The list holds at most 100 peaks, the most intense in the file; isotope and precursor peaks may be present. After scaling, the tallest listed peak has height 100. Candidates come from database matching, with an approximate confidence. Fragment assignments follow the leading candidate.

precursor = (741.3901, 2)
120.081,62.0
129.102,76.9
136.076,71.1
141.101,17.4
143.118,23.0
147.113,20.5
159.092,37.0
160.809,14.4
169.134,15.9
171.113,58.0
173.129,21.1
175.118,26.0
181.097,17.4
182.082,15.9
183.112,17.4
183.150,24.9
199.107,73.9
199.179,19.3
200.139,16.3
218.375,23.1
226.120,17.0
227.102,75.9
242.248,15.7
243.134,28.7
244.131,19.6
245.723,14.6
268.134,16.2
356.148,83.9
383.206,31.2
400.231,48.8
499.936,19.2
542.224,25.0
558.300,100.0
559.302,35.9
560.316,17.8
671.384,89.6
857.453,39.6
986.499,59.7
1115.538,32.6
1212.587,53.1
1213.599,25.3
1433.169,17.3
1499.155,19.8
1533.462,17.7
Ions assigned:
- y(1), 175.118
- y(4), 400.231
- y(6), 558.300
- y(7), 671.384
- y(8), 857.453
- y(9), 986.499
- y(10), 1115.538
- y(11), 1212.587
- b(2), 171.113
- y(4)-17, 383.206
- a(2), 143.118
- internal TP-18, 181.097
- internal TP, 199.107
- internal PAG, 226.120
- internal PE, 227.102
- internal PEEW, 542.224
- imm. W, 159.092
- y(6) isotope, 559.302
- y(11) isotope, 1213.599
Matches:
- IGVPEEWLGTPAGR: very high, 99%
Monoisotopic mass: 1480.7674 Da; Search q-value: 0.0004

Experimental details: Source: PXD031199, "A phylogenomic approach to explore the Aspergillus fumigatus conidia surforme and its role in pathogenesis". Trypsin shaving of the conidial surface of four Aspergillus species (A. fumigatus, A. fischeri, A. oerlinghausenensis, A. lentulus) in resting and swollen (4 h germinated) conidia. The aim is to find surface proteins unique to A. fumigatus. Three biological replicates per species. Sample details: material: conidial surface peptides (trypsin shaving); medium: potato dextrose agar. Digested with trypsin. Measured on Q Exactive HF.